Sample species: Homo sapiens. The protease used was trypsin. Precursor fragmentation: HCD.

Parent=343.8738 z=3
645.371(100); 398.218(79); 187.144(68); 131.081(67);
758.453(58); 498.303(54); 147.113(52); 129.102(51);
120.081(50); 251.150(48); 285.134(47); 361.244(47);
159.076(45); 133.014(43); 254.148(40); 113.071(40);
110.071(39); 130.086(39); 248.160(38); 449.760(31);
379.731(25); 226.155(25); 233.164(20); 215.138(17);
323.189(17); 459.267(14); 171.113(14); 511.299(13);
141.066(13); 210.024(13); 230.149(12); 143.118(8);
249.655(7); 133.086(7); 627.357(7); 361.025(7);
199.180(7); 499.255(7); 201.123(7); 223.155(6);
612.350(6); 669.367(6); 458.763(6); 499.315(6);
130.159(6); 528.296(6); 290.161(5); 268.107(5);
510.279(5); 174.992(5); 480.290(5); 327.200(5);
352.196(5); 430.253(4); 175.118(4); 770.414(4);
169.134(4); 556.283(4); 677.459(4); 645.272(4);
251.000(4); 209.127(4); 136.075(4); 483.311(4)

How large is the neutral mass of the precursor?
1028.600 Da, calculated as (m/z − 1.00728) × 3.

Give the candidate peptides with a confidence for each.
IGTLFHLTK (confidence 99%)

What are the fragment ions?
y1 (147.113), y2 (248.160), y3 (361.244), y4 (498.303), y4++ (249.655), y5 (645.371), y5++ (323.189), y6 (758.453), y6++ (379.731), y7++ (430.253), y8++ (458.763), b2 (171.113), b6 (669.367), y1-H2O (129.102), y1-NH3 (130.086), y2-H2O (230.149), y4-H2O (480.290), y5-H2O (627.357), y8-H2O++ (449.760), b3-H2O (254.148), a2 (143.118), internal GT-CO (131.081), internal GT-H2O (141.066), internal GT (159.076), internal TL-CO (187.144), internal TL (215.138), internal HL-CO (223.155), internal HL (251.150), internal FH (285.134), internal HLT (352.196), internal LFH (398.218), internal LFHL (511.299), imm(H) (110.071), imm(F) (120.081)